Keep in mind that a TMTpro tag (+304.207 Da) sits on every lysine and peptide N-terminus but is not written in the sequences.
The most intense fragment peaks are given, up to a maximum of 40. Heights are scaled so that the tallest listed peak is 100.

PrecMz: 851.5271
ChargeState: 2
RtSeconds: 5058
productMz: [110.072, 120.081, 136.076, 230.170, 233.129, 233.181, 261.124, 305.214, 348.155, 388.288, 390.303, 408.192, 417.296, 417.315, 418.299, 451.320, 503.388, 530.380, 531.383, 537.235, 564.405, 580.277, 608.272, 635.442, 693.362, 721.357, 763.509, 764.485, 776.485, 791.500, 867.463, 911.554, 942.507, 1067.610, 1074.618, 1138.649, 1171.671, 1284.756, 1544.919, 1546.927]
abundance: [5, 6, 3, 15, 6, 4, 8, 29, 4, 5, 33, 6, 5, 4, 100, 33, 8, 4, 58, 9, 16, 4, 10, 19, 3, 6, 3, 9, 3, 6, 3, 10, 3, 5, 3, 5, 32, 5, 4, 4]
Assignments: 451.320 y1, 564.405 y2, 635.442 y3, 764.485 y4, 911.554 y5, 1074.618 y6, 1171.671 y7, 1284.756 y8, 418.299 b1, 531.383 b2, 791.500 b4, 1067.610 b6, 1138.649 b7, 390.303 a1, 503.388 a2, 763.509 a4, 233.129 int PY-CO, 261.124 int PY, 348.155 int FEA, 408.192 int PYF, 537.235 int PYFE, 608.272 int PYFEA, 721.357 int PYFEAL, 120.081 F immonium, 136.076 Y immonium, 305.214 whole tag
Best candidate: IIPYFEALK
ID confidence: 99%
Modified residues: only the fixed ones
Precursor mass error: +2.0 ppm
Share of listed intensity explained: 87%
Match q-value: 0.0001
Protein match: Rho GTPase-activating protein 35 (Arhgap35, Q91YM2)
Residues: 256-264
Observed mass: 1701.040 Da

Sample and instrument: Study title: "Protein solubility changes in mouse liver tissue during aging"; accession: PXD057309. The sample was prepared from Mus musculus. Sample conditions: run type: fraction series; material: liver; fraction: 15. Enzyme: trypsin. These are HCD spectra acquired on Orbitrap Exploris 480.